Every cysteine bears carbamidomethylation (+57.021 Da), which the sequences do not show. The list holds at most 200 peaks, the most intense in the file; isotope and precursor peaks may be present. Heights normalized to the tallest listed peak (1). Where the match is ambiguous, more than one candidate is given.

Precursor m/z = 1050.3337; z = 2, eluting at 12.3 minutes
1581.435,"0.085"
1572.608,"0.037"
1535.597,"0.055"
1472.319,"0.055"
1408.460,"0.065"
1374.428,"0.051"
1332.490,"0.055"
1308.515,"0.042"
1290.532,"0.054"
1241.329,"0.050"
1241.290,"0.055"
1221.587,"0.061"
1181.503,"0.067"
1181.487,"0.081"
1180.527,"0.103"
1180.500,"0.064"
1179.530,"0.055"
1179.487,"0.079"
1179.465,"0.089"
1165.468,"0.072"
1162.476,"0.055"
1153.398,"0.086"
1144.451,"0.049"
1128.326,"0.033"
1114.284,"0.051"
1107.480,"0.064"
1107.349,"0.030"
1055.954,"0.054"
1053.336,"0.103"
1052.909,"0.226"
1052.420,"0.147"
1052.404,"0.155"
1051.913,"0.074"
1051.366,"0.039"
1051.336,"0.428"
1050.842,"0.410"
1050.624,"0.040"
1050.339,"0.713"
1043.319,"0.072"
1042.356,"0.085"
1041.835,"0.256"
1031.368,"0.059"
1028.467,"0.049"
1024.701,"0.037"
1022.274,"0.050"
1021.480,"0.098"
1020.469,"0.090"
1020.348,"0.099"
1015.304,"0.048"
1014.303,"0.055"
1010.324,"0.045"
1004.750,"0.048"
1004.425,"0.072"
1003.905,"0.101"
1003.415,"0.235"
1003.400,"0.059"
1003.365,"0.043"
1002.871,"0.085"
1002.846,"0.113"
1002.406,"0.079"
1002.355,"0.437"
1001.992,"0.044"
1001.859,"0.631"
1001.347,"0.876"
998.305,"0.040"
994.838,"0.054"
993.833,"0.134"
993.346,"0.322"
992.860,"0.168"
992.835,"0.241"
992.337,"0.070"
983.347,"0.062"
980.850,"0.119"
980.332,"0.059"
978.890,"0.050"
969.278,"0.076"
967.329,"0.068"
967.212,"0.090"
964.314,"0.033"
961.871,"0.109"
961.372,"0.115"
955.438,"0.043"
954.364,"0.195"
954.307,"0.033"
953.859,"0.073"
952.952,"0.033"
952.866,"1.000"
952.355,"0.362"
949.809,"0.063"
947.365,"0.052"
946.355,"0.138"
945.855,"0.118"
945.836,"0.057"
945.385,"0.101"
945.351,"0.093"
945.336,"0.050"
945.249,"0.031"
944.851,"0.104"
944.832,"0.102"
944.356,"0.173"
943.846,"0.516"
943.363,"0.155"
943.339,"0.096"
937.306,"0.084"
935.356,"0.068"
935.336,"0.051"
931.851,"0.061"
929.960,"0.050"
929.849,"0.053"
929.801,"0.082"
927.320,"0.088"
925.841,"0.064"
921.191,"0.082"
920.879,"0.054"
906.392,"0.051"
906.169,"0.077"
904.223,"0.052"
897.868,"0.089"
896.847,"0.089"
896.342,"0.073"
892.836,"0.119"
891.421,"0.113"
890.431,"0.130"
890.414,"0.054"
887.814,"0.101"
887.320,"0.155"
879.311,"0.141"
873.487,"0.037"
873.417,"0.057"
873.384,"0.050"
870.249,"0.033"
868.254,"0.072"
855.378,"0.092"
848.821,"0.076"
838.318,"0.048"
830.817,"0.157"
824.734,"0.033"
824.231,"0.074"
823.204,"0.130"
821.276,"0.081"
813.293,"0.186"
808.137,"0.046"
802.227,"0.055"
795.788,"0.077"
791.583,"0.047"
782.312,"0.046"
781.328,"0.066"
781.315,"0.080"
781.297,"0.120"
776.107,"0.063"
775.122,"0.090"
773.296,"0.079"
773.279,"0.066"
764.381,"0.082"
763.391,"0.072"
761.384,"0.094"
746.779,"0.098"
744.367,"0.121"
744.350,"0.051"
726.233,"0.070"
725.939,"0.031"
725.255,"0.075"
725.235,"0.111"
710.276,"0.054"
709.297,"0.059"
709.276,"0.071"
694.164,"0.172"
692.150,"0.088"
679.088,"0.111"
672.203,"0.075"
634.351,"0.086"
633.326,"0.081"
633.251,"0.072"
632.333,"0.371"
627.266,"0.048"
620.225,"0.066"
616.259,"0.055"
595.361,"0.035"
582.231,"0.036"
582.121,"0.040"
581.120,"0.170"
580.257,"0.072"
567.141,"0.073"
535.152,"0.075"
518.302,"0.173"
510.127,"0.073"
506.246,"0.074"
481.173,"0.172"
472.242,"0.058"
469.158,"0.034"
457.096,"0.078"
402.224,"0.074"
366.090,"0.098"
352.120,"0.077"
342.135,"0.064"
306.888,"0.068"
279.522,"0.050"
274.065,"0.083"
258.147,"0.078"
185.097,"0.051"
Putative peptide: [Acetyl]-ADNS[Phospho]S[Phospho]DECEEENNKEK (confidence 99%)
PTMs: acetylation on the N-terminus, phosphorylation on S4 and phosphorylation on S5 | Molecular formula: C73H116N22O44P2S | Calculated monoisotopic mass: 2098.6712 Da | Precursor error: -8.7 ppm | Protein: Intraflagellar transport protein 46 homolog (IFT46, Q9NQC8) | Taxon: Homo sapiens | Precursor neutral mass: 2098.653 Da | Order not shown by the fragments: A1-S4, S5-E7, C8-E9, N13-K16
Peak identities: 258.147 y2-H2O, 510.127 b4, 518.302 y4, 632.333 y5, 694.164 b6-H3PO4, 744.367 y6-NH3, 761.384 y6, 775.122 b6-NH3, 795.788 y12^2, 823.204 b7-H3PO4, 873.384 y7-NH3, 887.320 y14-H3PO4^2, 887.814 y14-H3PO4^2 iso1, 890.431 y7, 921.191 b7, 927.320 y14-H2O^2, 944.832 y15-H3PO4^2, 945.336 y15-H3PO4^2 iso1, 945.836 y15-H3PO4^2 iso2, 1001.347 precursor-H3PO4^2, 1041.835 precursor-NH3^2, 1162.476 y9-NH3, 1179.487 y9, 1180.500 y9 iso1, 1181.503 y9 iso2, 1241.329 b10-H3PO4, 1290.532 y10-H2O

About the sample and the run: The sample was taken from Homo sapiens. enzyme=trypsin. Run on autoflex.